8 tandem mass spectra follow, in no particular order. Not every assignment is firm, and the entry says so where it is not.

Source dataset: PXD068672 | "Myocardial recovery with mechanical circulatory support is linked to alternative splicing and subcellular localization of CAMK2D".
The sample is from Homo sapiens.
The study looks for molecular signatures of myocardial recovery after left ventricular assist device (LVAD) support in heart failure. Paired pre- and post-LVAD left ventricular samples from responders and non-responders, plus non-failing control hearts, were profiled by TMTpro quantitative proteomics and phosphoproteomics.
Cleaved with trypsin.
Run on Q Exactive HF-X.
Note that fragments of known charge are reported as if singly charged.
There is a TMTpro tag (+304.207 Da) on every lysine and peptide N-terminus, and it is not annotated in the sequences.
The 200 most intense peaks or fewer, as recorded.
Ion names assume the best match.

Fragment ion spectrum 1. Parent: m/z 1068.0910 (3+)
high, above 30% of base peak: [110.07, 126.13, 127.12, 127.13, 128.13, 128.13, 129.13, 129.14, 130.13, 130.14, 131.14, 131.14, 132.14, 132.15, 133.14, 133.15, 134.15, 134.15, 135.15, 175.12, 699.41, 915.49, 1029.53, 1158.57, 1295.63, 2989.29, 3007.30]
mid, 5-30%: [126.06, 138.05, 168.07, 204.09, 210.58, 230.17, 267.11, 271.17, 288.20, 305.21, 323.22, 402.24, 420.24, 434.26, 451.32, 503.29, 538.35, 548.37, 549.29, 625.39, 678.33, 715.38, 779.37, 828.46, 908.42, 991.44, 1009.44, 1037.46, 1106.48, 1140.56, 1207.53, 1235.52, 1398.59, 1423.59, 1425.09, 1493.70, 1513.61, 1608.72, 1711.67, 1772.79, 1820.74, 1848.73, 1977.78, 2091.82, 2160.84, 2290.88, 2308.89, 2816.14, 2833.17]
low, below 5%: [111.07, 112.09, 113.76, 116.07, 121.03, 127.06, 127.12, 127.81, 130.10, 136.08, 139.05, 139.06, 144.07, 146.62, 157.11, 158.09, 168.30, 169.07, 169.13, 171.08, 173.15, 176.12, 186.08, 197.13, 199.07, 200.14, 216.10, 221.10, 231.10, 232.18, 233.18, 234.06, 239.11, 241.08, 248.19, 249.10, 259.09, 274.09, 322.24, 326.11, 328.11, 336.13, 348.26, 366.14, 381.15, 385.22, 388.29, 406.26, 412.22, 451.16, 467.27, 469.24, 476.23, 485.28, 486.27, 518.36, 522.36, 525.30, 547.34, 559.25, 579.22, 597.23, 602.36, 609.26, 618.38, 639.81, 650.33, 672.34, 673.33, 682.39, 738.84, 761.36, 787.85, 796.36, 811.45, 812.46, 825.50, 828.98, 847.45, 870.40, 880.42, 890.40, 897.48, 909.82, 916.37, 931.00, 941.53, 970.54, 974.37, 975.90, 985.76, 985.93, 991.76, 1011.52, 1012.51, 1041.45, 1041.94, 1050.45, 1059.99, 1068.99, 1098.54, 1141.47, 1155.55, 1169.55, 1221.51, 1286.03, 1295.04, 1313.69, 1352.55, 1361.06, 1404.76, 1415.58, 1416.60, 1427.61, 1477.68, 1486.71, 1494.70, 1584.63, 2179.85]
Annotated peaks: y1 +R at 175.12; y2 +I at 288.20; y3 +N at 402.24; y4 +T at 503.29; y5 +V at 602.36; y6 +P at 699.41; y7 +E at 828.46; y8 +S at 915.49; y9 +N at 1029.53; y10 +E at 1158.57; y11 +H at 1295.63; b1 +D at 420.24; b2 +E at 549.29; b3 +E at 678.33; b4 +T at 779.37; b5 +E at 908.42; b6 +E at 1037.46; y1-H2O at 157.11; y1-NH3 at 158.09; y2-NH3 at 271.17; y3-NH3 at 385.22; y4-H2O at 485.28; y4-NH3 at 486.27; y6-NH3 at 682.39; y8-H2O at 897.48; y9-H2O at 1011.52; y9-NH3 at 1012.51; y10-H2O at 1140.56; y11-NH3++ at 639.81; y13-H3PO4 at 1493.70; y14-H3PO4 at 1608.72; b4-H2O at 761.36; b5-H2O at 890.40; b7-H3PO4 at 1106.48; b8-H3PO4 at 1235.52; b9-H3PO4 at 1398.59; b10-H3PO4 at 1513.61; a3 at 650.33; a5 at 880.42; internal PV-CO at 169.13; internal PV at 197.13; internal TN at 216.10; internal ET at 231.10; internal EH-CO at 239.11; internal EE-H2O at 241.08; internal EH-H2O at 249.10; internal EE at 259.09; internal EH at 267.11; internal HEN at 381.15; internal PVTN at 412.22; internal PVTNI at 525.30; immonium H at 110.07; immonium R-NH3 at 112.09; immonium Y at 136.08; intact tag at 305.21; tag reporter at 126.13; tag reporter at 127.12; tag reporter at 127.12; tag reporter at 127.13; tag reporter at 128.13; tag reporter at 128.13; tag reporter at 129.13; tag reporter at 129.14; tag reporter at 130.13; tag reporter at 130.14; tag reporter at 131.14; tag reporter at 131.14; tag reporter at 132.14; tag reporter at 132.15; tag reporter at 133.14; tag reporter at 133.15; tag reporter at 134.15; tag reporter at 134.15; tag reporter at 135.15; immonium H 13C at 111.07; y1 13C at 176.12; y13-H3PO4 13C at 1494.70
Call: DEETEES[Phospho]EYDS[Phospho]EHENSEPVTNIR (confidence 99%)
Modified residues: phosphorylation on S7 and phosphorylation on S11
Chemical formula: C118[13C]7H191N31[15N]2O61P2
Observed mass: 3201.251 Da

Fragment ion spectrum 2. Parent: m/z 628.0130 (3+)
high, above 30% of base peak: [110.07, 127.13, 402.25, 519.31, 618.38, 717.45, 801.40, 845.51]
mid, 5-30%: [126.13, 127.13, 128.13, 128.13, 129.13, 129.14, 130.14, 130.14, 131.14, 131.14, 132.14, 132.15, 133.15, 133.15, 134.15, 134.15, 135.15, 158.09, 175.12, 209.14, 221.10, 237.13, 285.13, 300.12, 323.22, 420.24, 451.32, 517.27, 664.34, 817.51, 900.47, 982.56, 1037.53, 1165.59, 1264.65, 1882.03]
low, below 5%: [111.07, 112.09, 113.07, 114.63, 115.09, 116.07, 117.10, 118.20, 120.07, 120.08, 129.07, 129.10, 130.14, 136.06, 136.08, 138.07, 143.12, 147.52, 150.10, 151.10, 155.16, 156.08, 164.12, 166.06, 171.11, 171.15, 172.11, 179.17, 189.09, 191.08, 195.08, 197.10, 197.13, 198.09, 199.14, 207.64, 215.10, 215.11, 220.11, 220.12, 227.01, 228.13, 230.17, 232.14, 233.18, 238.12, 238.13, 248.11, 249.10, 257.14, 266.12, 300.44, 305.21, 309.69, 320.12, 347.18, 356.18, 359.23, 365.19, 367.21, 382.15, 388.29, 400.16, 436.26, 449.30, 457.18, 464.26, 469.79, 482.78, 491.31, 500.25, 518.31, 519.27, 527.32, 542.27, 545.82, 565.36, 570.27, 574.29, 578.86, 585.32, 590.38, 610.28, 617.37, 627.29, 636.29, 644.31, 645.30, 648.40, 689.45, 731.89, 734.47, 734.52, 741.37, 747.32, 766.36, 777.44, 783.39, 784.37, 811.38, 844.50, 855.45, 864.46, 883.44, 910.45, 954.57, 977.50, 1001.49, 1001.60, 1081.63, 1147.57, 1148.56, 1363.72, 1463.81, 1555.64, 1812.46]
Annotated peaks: y1 +R at 175.12; y2 +G at 232.14; y4 +GL at 402.25; y5 +D at 517.27; y6 +F at 664.34; y7 +H at 801.40; y8 +V at 900.47; y9 +H at 1037.53; y9++ at 519.27; y10 +Q at 1165.59; y11 +V at 1264.65; y12 +V at 1363.72; b1 +D at 420.24; b2 +V at 519.31; b3 +V at 618.38; b4 +V at 717.45; b5 +Q at 845.51; b6 +H at 982.56; b7 +V at 1081.63; y1-NH3 at 158.09; y2-NH3 at 215.11; y5-NH3 at 500.25; y7-H2O at 783.39; y7-NH3 at 784.37; y8-NH3 at 883.44; y10-H2O at 1147.57; y10-NH3 at 1148.56; y10-H2O++ at 574.29; b6-H2O++ at 482.78; a2 at 491.31; a3 at 590.38; a4 at 689.45; a5 at 817.51; a6 at 954.57; p at 1882.03; internal GL-CO at 143.12; internal GL at 171.11; internal VV-CO at 171.15; internal VV at 199.14; internal HV-CO at 209.14; internal VQ at 228.13; internal HV at 237.13; internal QH-CO at 238.13; internal HF-CO at 257.14; internal QH at 266.12; internal HF at 285.13; internal FDG at 320.12; internal VQH at 365.19; internal HFD at 400.16; internal HFDG at 457.18; internal VVQH at 464.26; immonium H at 110.07; immonium R-NH3 at 112.09; immonium F at 120.08; intact tag at 305.21; tag reporter at 126.13; tag reporter at 127.13; tag reporter at 127.13; tag reporter at 128.13; tag reporter at 128.13; tag reporter at 129.13; tag reporter at 129.14; tag reporter at 130.14; tag reporter at 130.14; tag reporter at 130.14; tag reporter at 131.14; tag reporter at 131.14; tag reporter at 132.14; tag reporter at 132.15; tag reporter at 133.15; tag reporter at 133.15; tag reporter at 134.15; tag reporter at 134.15; tag reporter at 135.15; immonium H 13C at 111.07
Call: DVVVQHVHFDGLGR (confidence 99%)
Modified residues: only the fixed ones
Chemical formula: C78[13C]7H133N23[15N]2O23
Observed mass: 1881.017 Da

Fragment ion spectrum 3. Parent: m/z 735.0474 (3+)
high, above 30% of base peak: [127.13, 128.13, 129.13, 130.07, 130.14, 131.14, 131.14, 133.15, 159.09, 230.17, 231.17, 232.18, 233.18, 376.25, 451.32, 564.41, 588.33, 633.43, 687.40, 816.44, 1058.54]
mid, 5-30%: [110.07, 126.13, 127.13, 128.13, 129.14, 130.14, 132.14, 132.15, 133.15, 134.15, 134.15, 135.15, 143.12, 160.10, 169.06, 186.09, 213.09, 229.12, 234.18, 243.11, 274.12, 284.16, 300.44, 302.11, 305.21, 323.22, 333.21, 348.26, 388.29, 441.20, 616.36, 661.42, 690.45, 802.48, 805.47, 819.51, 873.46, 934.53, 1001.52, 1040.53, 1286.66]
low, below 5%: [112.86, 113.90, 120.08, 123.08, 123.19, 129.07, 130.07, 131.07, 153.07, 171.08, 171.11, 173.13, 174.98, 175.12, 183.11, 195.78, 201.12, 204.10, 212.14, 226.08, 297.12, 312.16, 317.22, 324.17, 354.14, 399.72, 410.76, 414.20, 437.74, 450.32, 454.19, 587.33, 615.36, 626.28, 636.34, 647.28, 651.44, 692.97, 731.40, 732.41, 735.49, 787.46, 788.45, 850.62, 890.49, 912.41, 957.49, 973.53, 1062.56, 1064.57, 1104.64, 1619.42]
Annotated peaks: y1 +K at 451.32; y2 +L at 564.41; y3 +S[Phospho] at 731.40; b1 +A at 376.25; b3 +PD at 588.33; b4 +V at 687.40; b5 +E at 816.44; b6 +G at 873.46; b7 +Q at 1001.52; b8 +G at 1058.54; b10 +LD at 1286.66; y3-H3PO4 at 633.43; y3-H3PO4++ at 317.22; y4-H3PO4 at 819.51; y5-H3PO4 at 934.53; y7-H3PO4 at 1104.64; b8-H2O at 1040.53; a1 at 348.26; a5 at 788.45; a7 at 973.53; internal GL-CO at 143.12; internal GL at 171.11; internal GQ at 186.09; internal VE-CO at 201.12; internal PD at 213.09; internal VE at 229.12; internal GQG at 243.11; internal DW-CO at 274.12; internal DW at 302.11; internal PDV at 312.16; internal VEGQ at 414.20; internal PDVE at 441.20; internal PDVEGQ at 626.28; immonium W at 159.09; intact tag at 305.21; tag reporter at 126.13; tag reporter at 127.13; tag reporter at 127.13; tag reporter at 128.13; tag reporter at 128.13; tag reporter at 129.13; tag reporter at 129.14; tag reporter at 130.14; tag reporter at 130.14; tag reporter at 131.14; tag reporter at 131.14; tag reporter at 132.14; tag reporter at 132.15; tag reporter at 133.15; tag reporter at 133.15; tag reporter at 134.15; tag reporter at 134.15; tag reporter at 135.15; immonium W 13C at 160.10
Call: APDVEGQGLDWS[Phospho]LK (confidence 99%)
Modified residues: phosphorylation on S12
Chemical formula: C83[13C]14H154N19[15N]4O32P
Observed mass: 2202.120 Da

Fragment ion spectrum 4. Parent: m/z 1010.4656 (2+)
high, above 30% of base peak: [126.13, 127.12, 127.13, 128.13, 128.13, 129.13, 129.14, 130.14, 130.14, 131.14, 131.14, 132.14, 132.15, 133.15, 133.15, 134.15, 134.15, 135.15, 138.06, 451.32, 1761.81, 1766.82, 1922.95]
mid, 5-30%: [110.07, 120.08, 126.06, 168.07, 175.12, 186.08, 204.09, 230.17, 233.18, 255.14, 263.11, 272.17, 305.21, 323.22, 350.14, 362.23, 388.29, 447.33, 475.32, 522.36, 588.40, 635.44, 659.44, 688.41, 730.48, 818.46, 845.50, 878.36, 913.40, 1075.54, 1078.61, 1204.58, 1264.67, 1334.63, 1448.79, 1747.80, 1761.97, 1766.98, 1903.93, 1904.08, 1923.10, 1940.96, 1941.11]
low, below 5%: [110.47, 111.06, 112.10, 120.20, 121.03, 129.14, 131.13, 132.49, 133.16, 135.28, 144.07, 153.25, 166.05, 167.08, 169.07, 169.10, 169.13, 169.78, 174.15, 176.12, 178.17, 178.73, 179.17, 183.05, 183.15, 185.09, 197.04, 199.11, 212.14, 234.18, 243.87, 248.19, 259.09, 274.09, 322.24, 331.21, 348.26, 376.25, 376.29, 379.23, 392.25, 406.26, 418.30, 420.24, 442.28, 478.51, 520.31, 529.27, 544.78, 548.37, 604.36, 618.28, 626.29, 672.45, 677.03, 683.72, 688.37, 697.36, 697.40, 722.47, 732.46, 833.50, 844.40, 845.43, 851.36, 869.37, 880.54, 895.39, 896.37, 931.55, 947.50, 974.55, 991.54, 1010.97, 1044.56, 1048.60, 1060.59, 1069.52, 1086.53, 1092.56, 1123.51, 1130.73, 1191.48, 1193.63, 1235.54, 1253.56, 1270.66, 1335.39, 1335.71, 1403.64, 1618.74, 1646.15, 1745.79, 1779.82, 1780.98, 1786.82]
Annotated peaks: y1 +R at 175.12; y2 +P at 272.17; y4 +GI at 442.28; y6 +VF at 688.41; y9 +EEE at 1075.54; y10 +E at 1204.58; b1 +S at 392.25; b2 +Q at 520.31; y2-NH3 at 255.14; y9-H2O++ at 529.27; immonium F at 120.08; intact tag at 305.21; tag reporter at 126.13; tag reporter at 127.12; tag reporter at 127.13; tag reporter at 128.13; tag reporter at 128.13; tag reporter at 129.13; tag reporter at 129.14; tag reporter at 129.14; tag reporter at 130.14; tag reporter at 130.14; tag reporter at 131.13; tag reporter at 131.14; tag reporter at 131.14; tag reporter at 132.14; tag reporter at 132.15; tag reporter at 133.15; tag reporter at 133.15; tag reporter at 133.16; tag reporter at 134.15; tag reporter at 134.15; tag reporter at 135.15; y1 13C at 176.12
Call: SQS[Phospho]EEEEEVFGIPR (confidence 90%)
Modified residues: phosphorylation on S3
Chemical formula: C77[13C]7H132N19[15N]2O34P
Observed mass: 2018.917 Da

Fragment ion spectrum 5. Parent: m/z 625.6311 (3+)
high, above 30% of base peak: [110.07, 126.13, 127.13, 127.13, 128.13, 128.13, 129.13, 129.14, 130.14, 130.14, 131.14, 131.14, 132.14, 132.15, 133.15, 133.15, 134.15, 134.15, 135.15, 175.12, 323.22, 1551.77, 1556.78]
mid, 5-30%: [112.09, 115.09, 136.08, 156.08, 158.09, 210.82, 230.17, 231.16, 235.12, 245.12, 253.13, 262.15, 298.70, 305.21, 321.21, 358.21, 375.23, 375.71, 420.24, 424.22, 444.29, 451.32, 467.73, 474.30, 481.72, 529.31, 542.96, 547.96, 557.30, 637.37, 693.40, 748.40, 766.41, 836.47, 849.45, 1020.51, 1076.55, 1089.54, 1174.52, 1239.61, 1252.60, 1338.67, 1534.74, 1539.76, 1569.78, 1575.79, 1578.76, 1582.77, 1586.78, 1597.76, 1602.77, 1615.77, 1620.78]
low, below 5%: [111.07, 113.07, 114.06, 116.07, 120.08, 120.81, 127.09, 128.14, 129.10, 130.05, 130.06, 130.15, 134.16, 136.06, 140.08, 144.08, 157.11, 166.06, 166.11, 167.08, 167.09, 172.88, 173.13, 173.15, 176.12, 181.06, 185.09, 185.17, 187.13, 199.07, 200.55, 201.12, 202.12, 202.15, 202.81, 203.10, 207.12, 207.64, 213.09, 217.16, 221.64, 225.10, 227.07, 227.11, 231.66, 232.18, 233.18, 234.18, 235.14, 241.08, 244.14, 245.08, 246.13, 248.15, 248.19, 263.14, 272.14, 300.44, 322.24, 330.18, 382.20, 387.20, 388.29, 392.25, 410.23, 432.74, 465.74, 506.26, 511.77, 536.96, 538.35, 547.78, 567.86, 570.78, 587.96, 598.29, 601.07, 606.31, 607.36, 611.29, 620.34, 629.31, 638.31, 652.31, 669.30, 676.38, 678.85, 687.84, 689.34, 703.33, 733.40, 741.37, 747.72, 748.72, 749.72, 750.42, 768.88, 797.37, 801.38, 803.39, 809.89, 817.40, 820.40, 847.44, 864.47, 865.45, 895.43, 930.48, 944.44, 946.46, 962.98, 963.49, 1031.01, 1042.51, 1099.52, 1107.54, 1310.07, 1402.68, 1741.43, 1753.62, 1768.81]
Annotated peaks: y1 +R at 175.12; y2 +S at 262.15; y3 +I at 375.23; y4 +V at 474.30; y5 +Y at 637.37; y6 +E at 766.41; b1++ +R at 231.16; b5++ at 481.72; y1-H2O at 157.11; y1-NH3 at 158.09; y2-H2O at 244.14; y2-NH3 at 245.12; y3-NH3 at 358.21; y5-NH3 at 620.34; y6-H2O at 748.40; y7-CH4SO at 849.45; y7-H2O at 895.43; y8-CH4SO at 963.49; y9-CH4SO at 1020.51; b2-NH3 at 607.36; b3-H3PO4 at 693.40; b4-H3PO4 at 750.42; b4-H3PO4++ at 375.71; b5-H3PO4 at 864.47; b5-H2O at 944.44; b5-H3PO4++ at 432.74; b6-H3PO4++ at 506.26; b7-CH4SO at 1174.52; b7-H3PO4++ at 570.78; b8-H3PO4++ at 652.31; b9-H3PO4 at 1402.68; immonium R-NH3 at 112.09; immonium Y at 136.08; intact tag at 305.21; tag reporter at 126.13; tag reporter at 127.13; tag reporter at 127.13; tag reporter at 128.13; tag reporter at 128.13; tag reporter at 128.14; tag reporter at 129.13; tag reporter at 129.14; tag reporter at 130.14; tag reporter at 130.14; tag reporter at 130.15; tag reporter at 131.14; tag reporter at 131.14; tag reporter at 132.14; tag reporter at 132.15; tag reporter at 133.15; tag reporter at 133.15; tag reporter at 134.15; tag reporter at 134.15; tag reporter at 134.16; tag reporter at 135.15; y1 13C at 176.12; b1++ 13C at 231.66
Call: RYS[Phospho]GNM[Oxidation]EYVISR (confidence 99%)
Modified residues: phosphorylation on S3 and oxidation on M6
Chemical formula: C71[13C]7H125N20[15N]2O27PS
Observed mass: 1873.871 Da

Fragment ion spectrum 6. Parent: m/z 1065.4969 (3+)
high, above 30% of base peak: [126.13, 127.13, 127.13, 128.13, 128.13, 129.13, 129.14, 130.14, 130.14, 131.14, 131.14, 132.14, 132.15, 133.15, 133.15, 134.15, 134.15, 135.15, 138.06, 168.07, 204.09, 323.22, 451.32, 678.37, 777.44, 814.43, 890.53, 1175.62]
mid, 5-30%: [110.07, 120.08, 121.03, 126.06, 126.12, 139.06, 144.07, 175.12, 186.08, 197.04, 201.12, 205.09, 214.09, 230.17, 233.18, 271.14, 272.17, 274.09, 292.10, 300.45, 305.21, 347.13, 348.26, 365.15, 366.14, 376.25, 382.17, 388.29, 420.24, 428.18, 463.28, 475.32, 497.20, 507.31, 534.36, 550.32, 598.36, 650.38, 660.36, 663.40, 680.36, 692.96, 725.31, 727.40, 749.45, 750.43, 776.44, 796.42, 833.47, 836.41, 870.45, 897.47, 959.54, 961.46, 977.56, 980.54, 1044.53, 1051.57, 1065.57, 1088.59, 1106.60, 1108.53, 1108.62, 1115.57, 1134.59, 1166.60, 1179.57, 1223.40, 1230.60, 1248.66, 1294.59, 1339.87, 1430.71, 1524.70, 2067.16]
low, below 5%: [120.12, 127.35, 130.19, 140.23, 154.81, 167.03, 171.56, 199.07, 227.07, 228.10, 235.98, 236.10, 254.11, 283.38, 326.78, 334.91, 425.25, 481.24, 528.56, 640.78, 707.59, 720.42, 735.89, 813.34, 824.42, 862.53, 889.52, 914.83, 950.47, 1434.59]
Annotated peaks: y1 +K at 451.32; y2 +M[Oxidation] at 598.36; y3 +E at 727.40; y4 +S at 814.43; y5 +M[Oxidation] at 961.46; y5++ at 481.24; y6 +F at 1108.53; y7 +A at 1179.57; y8 +D at 1294.59; b1 +A at 376.25; b2 +S at 463.28; b3 +S at 550.32; b4 +Q at 678.37; b5 +V at 777.44; b6 +L at 890.53; b7 +S at 977.56; b8 +E at 1106.60; y2-CH4SO at 534.36; y3-CH4SO at 663.40; y4-CH4SO at 750.43; y4-H2O at 796.42; y5-CH4SO at 897.47; y6-CH4SO at 1044.53; y7-CH4SO at 1115.57; y8-CH4SO at 1230.60; y10-CH4SO at 1430.71; b4-H2O at 660.36; b7-H2O at 959.54; b8-H2O at 1088.59; b9-H3PO4 at 1175.62; a1 at 348.26; a4 at 650.38; a5 at 749.45; a6 at 862.53; internal LS at 201.12; internal PSQD at 428.18; immonium F at 120.08; intact tag at 305.21; tag reporter at 126.12; tag reporter at 126.13; tag reporter at 127.13; tag reporter at 127.13; tag reporter at 128.13; tag reporter at 128.13; tag reporter at 129.13; tag reporter at 129.14; tag reporter at 130.14; tag reporter at 130.14; tag reporter at 131.14; tag reporter at 131.14; tag reporter at 132.14; tag reporter at 132.15; tag reporter at 133.15; tag reporter at 133.15; tag reporter at 134.15; tag reporter at 134.15; tag reporter at 135.15
Call: ASSQVLSES[Phospho]PSQDSLDAFM[Oxidation]SEM[Oxidation]K (confidence 85%); else ASSQVLSESPS[Phospho]QDSLDAFM[Oxidation]SEM[Oxidation]K (confidence 10%)
The fragments leave the site open.
Modified residues: phosphorylation on S9, oxidation on M19 and oxidation on M22
Chemical formula: C118[13C]14H215N28[15N]4O52PS2
Observed mass: 3193.469 Da

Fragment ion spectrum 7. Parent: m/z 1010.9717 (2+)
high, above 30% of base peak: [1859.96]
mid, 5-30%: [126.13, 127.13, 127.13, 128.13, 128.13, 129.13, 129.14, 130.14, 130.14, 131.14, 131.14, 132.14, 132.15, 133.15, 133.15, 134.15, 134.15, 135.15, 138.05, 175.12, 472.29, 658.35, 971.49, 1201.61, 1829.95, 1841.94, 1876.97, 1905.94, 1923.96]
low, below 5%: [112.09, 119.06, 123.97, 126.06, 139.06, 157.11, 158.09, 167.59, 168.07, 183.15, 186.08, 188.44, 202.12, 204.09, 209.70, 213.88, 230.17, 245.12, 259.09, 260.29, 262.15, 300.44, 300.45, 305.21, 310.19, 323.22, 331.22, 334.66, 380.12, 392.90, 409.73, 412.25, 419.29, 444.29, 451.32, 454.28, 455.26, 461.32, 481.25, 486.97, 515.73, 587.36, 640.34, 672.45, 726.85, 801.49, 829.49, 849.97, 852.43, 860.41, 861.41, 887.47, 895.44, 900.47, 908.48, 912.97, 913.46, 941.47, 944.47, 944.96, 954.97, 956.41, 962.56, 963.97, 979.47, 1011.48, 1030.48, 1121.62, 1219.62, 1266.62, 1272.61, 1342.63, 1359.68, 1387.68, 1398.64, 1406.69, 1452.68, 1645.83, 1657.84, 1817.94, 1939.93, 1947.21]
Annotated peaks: y1 +R at 175.12; y2 +S at 262.15; y4 +PL at 472.29; y6 +GE at 658.35; y8 +SD at 860.41; b1 +R at 461.32; y1-H2O at 157.11; y1-NH3 at 158.09; y2-NH3 at 245.12; y4-H2O at 454.28; y4-NH3 at 455.26; y6-H2O at 640.34; y10-CH4SO at 1030.48; y12-CH4SO at 1272.61; b3-H3PO4 at 587.36; b5-H3PO4 at 829.49; immonium R-NH3 at 112.09; intact tag at 305.21; tag reporter at 126.13; tag reporter at 127.13; tag reporter at 127.13; tag reporter at 128.13; tag reporter at 128.13; tag reporter at 129.13; tag reporter at 129.14; tag reporter at 130.14; tag reporter at 130.14; tag reporter at 131.14; tag reporter at 131.14; tag reporter at 132.14; tag reporter at 132.15; tag reporter at 133.15; tag reporter at 133.15; tag reporter at 134.15; tag reporter at 134.15; tag reporter at 135.15; y8 13C at 861.41
Call: RGS[Phospho]LEM[Oxidation]SSDGEPLSR (confidence 65%); else RGSLEM[Oxidation]SS[Phospho]DGEPLSR (confidence 15%); else RGSLEM[Oxidation]S[Phospho]SDGEPLSR (confidence 10%)
The fragments leave the site open.
Observed mass: 2019.929 Da

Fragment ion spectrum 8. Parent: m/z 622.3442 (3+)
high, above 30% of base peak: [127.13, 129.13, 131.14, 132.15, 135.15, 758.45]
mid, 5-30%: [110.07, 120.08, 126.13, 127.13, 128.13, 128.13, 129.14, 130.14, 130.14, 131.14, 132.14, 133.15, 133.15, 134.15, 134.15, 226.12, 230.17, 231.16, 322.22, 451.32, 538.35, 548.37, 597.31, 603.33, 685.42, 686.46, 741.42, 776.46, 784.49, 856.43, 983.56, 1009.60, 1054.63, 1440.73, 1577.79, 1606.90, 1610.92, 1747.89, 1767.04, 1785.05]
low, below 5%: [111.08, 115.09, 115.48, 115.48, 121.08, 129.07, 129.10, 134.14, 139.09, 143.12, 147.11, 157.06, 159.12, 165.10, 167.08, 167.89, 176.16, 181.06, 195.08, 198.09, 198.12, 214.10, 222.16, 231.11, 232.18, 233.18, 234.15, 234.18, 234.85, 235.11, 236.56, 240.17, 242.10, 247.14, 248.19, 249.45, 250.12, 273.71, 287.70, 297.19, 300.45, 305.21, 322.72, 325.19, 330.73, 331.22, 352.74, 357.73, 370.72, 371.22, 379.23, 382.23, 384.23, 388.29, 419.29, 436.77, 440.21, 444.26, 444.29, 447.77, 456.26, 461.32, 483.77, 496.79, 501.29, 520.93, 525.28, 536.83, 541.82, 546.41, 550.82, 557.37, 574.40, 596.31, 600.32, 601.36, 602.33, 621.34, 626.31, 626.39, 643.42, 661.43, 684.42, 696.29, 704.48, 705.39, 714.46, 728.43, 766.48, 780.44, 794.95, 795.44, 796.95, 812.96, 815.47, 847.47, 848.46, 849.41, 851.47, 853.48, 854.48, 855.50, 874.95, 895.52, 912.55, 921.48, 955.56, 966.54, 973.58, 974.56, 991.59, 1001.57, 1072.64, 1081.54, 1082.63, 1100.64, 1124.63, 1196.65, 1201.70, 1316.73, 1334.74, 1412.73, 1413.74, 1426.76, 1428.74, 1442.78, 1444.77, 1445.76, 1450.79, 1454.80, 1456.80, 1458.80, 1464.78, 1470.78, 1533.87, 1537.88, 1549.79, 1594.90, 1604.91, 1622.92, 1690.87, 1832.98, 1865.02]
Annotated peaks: y1 +K at 451.32; y2 +S at 538.35; y3 +F at 685.42; y4 +V at 784.49; y5 +Q at 912.55; y6 +P at 1009.60; y7 +D at 1124.63; b1 +R at 461.32; b1++ at 231.16; b2 +I at 574.40; b2++ at 287.70; b4 +S[Phospho]D at 856.43; b6 +PQ at 1081.54; y4-H2O at 766.48; y4-NH3++ at 384.23; y5-NH3 at 895.52; y5-H2O++ at 447.77; y6-H2O at 991.59; y6-NH3++ at 496.79; b2-NH3 at 557.37; b3-H3PO4 at 643.42; b3-H3PO4++ at 322.22; b4-H3PO4 at 758.45; b5-H3PO4 at 855.50; b6-H3PO4 at 983.56; b7-H3PO4 at 1082.63; b7-H3PO4++ at 541.82; b9-H3PO4 at 1316.73; a2 at 546.41; p at 1865.02; internal PQ-CO at 198.12; internal PQ at 226.12; internal FS at 235.11; internal VF at 247.14; internal PQV at 325.19; internal DPQV at 440.21; immonium F at 120.08; intact tag at 305.21; tag reporter at 126.13; tag reporter at 127.13; tag reporter at 127.13; tag reporter at 128.13; tag reporter at 128.13; tag reporter at 129.13; tag reporter at 129.14; tag reporter at 130.14; tag reporter at 130.14; tag reporter at 131.14; tag reporter at 131.14; tag reporter at 132.14; tag reporter at 132.15; tag reporter at 133.15; tag reporter at 133.15; tag reporter at 134.14; tag reporter at 134.15; tag reporter at 134.15; tag reporter at 135.15; immonium F 13C at 121.08; b3-H3PO4++ 13C at 322.72
Call: RIS[Phospho]DPQVFSK (confidence 99%)
Modified residues: phosphorylation on S3
Chemical formula: C68[13C]14H136N17[15N]4O25P
Observed mass: 1864.011 Da